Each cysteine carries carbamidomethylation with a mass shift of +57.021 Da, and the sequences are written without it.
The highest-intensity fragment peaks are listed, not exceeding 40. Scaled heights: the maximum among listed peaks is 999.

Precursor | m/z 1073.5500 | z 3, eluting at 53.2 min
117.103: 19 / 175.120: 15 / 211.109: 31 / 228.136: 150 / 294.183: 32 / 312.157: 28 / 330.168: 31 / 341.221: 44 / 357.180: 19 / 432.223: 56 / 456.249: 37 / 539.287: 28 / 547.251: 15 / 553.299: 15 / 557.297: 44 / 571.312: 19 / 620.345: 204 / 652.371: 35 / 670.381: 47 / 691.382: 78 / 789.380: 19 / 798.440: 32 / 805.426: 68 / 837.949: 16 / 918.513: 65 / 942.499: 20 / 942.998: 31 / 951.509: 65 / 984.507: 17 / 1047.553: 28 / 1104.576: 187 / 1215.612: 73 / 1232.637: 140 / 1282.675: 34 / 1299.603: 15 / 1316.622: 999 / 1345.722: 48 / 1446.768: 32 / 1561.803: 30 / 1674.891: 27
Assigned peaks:
294.18	y2 +FK
620.35	y5 +PTQ
691.38	y6 +A
805.43	y7 +N
918.51	y8 +L
1047.55	y9 +E
1104.58	y10 +G
1232.64	y11 +Q
1345.72	y12 +I
1446.77	y13 +T
1561.80	y14 +D
1674.89	y15 +L
837.95	y15(2+)
951.51	y17(2+) +VQ
1215.61	y11-17
942.50	y17-18(2+)
943.00	y17-17(2+)
312.16	internal-LDT-18
330.17	internal-LDT
341.22	internal-VQL
357.18	internal-QLD
456.25	internal-VQLD
Proposed sequence: YAIQADEEQLRVQLDTIQGELNAPTQFK
Estimated confidence: 0.90
Molecular formula: C141H224N38O48; Calculated mass: 3217.6255 Da; Precursor mass error: +0.8 ppm; Share of listed intensity explained: 45%; Cleavages seen: 13 of 27; Source protein: Nucleoporin p54 (NUP54, Q7Z3B4); Protein positions: 401-428; Protein's organism: Homo sapiens; Neutral mass: 3217.628 Da; Order taken from the database: Y1-R11, V12-Q13, P24-Q26, F27-K28

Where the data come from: The material is from Homo sapiens. Dissociation method: HCD.